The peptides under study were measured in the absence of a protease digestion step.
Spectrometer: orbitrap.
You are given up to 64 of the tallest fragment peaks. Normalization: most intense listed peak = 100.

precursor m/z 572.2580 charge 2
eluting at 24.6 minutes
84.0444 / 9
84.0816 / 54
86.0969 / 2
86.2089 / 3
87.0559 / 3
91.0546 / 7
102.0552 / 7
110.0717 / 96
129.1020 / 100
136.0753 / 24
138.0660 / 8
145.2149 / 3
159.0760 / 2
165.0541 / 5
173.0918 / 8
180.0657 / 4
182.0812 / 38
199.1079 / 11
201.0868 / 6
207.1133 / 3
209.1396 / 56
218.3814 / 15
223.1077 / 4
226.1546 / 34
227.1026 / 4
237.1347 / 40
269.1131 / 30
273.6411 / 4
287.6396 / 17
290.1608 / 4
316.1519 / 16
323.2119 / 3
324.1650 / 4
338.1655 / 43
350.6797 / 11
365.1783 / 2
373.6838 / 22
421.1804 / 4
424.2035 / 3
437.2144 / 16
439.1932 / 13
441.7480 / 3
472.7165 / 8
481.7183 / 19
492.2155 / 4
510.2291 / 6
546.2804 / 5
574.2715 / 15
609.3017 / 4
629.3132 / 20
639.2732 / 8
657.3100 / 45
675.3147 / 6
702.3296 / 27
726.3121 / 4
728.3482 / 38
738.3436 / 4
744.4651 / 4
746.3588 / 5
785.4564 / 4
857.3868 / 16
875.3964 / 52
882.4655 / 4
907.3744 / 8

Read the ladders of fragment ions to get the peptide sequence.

The neutral mass of the precursor (m/z 572.2580, 2+) is 1142.501 Da.

y ladder (C-terminus first), start = water + proton (19.018):
y1 182.0812: +163.0634 = Y
y2 269.1131: +87.0319 = S
y? 907.3744: +638.2613 = a gap, left open
MH+ - last y ion: 236.13 = a gap that could be H + V

b ions in order from the N-terminus, measured from a proton (1.007):
b2 237.1347: +236.1274 = a gap that could be H + V
b4 437.2144: +200.0797 = a gap that could be A + E, or C + P
b5 574.2715: +137.0571 = H
b6 675.3147: +101.0432 = T
b7 746.3588: +71.0441 = A
b8 875.3964: +129.0376 = E
From the end of the b ladder to the whole peptide (MH+, less water): 250.10 = a gap that could be S + Y

Combined: <gap 236.1274><gap 200.0797>HTAESY. These steps give only the mass of each gap.

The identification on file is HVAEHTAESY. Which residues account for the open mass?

HV weighs 236.127, for the gap of 236.1274.
AE weighs 200.080, for the gap of 200.0797.
The peptide's calculated mass is 1142.499 Da.

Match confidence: very high, 99%
Assigned peaks:
mz,ion
110.0717,H immonium
209.1396,a2
875.3964,b8
657.3100,b6-H2O
338.1655,b6++
237.1347,b2
182.0812,y1
728.3482,b7-H2O
269.1131,y2
136.0753,Y immonium
373.6838,b7++
481.7183,b9++
287.6396,b5++
437.2144,b4
857.3868,b8-H2O
574.2715,b5
439.1932,AEHT internal
84.0444,E-H2O immonium
472.7165,b9-H2O++
173.0918,TA internal
907.3744,y8
102.0552,E immonium
201.0868,AE internal
675.3147,b6
746.3588,b7
546.2804,a5
290.1608,b3-H2O